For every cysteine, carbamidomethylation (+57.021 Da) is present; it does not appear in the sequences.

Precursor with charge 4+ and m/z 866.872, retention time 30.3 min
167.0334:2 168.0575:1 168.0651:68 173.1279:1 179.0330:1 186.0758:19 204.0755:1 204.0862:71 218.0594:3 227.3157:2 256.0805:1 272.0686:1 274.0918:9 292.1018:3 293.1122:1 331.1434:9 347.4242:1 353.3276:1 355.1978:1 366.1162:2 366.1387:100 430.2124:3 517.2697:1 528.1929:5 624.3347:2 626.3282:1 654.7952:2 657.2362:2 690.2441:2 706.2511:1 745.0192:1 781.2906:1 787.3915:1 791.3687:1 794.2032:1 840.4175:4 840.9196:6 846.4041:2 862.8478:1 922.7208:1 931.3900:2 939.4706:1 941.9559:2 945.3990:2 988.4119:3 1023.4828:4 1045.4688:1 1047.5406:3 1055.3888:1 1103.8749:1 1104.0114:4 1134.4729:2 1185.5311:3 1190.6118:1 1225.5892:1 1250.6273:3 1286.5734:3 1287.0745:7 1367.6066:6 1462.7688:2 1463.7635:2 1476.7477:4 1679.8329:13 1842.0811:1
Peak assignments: {"HexNAc-2H2O oxonium": 168.0651, "HexNAc-H2O oxonium": 186.0758, "HexNAc oxonium": 204.0862, "b2": 218.0594, "b3": 331.1434, "HexHexNAc oxonium": 366.1387, "b4": 430.2124, "Hex2HexNAc oxonium": 528.1929, "PVLAEN internal": 624.3347, "b6": 626.3282, "Y1^2": 840.4175, "Y1^2+i": 840.9196, "Y2^2": 941.9559, "y9": 1047.5406, "Y4^2": 1104.0114, "Y0": 1476.7477, "Y1": 1679.8329}
Possible identities:
* CGLVPVLAENYNK plus an N-glycan near 1988 Da; its composition is open: very likely
Neutral mass: 3463.459 Da

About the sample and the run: Experimental condition: material: plasma. Proteolytic enzyme: trypsin. Fragmentation | HCD.